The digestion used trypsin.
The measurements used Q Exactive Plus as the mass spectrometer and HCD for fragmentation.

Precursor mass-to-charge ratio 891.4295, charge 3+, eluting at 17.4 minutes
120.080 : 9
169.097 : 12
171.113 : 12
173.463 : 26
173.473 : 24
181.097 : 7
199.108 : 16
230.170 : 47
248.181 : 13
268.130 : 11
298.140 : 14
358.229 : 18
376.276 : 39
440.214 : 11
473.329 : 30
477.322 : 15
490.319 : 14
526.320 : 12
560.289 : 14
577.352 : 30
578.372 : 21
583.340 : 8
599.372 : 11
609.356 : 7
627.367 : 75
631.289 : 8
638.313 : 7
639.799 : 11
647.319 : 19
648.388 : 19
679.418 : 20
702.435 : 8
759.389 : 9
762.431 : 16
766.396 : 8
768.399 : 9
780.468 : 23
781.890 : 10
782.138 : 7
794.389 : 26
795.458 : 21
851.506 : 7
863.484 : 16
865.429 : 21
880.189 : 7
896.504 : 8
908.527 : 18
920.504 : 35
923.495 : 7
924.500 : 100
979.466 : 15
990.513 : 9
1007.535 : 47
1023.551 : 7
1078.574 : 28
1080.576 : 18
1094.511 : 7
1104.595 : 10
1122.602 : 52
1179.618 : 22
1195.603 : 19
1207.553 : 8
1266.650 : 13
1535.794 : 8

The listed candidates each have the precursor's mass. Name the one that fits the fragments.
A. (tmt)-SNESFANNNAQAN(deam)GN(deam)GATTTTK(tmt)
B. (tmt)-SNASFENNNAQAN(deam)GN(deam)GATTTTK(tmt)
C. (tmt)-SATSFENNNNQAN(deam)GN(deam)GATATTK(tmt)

A - (tmt)-SNESFANNNAQAN(deam)GN(deam)GATTTTK(tmt). Totals of matched b and y ions: 17 for A, 14 for B and 3 for C.

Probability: 0.99
Peak annotations: 120.080 (immonium F), 230.170 (whole tag), 376.276 (y1), 477.322 (y2), 560.289 (b3), 578.372 (y3), 647.319 (b4), 679.418 (y4), 766.396 (a5), 780.468 (y5), 794.389 (b5), 851.506 (y6), 865.429 (b6), 908.527 (y7), 979.466 (b7), 1023.551 (y8), 1080.576 (y9), 1195.603 (y10), 1207.553 (b9), 1266.650 (y11)